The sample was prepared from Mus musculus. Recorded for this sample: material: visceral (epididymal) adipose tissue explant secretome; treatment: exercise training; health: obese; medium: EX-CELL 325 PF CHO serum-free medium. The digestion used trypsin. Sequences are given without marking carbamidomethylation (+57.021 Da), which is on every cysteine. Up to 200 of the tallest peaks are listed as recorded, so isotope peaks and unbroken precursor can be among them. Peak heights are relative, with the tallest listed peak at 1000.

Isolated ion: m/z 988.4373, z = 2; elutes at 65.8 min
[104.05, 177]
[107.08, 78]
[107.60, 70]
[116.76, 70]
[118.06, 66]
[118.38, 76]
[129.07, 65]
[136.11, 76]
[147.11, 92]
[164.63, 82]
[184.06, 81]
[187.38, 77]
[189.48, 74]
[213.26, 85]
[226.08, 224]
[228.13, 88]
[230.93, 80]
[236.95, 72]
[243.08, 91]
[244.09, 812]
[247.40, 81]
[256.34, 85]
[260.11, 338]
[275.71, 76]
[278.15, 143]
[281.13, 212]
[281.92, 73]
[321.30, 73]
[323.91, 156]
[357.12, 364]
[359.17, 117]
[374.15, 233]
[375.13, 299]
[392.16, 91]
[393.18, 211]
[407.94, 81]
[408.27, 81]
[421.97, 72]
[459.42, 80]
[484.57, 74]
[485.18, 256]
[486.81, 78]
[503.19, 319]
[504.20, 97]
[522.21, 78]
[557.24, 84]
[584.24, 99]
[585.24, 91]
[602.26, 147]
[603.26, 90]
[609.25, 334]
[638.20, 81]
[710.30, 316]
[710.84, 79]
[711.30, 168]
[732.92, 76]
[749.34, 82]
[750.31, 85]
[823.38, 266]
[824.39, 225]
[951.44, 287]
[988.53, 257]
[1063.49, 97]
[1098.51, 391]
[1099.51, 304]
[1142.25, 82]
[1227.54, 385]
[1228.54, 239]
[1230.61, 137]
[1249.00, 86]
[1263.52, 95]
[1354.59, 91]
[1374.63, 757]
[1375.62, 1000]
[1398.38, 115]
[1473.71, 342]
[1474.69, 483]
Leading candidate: ENMQVFEFQLTSEDMK - 0.90
Modified residues: none
Formula: C85H130N20O30S2
Monoisotopic mass: 1974.8703 Da
Explained intensity: 67%
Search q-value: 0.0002
From protein: Estradiol 17 beta-dehydrogenase 5 (Akr1c6, P70694)
Position in protein: 279-294
Taxon: Mus musculus
Neutral mass: 1974.860 Da
Order not shown by the fragments: E1-N2
Peak identities: immonium M at 104.05; y1 at 147.11; b2-H2O at 226.08; internal QV at 228.13; b2 at 244.09; internal MQ at 260.11; y2 at 278.15; b3-H2O at 357.12; internal MQV at 359.17; internal NMQ at 374.15; b3 at 375.13; y3 at 393.18; b4-H2O at 485.18; b4 at 503.19; y4 at 522.21; b5-H2O at 584.24; b5-NH3 at 585.24; b5 at 602.26; y5 at 609.25; y6 at 710.30; y6 13C at 711.30; b6 at 749.34; y7 at 823.38; y7 13C at 824.39; y8 at 951.44; y9 at 1098.51; y9 13C at 1099.51; y10 at 1227.54; y10 13C at 1228.54; y11 at 1374.63; y11 13C at 1375.62; y12 at 1473.71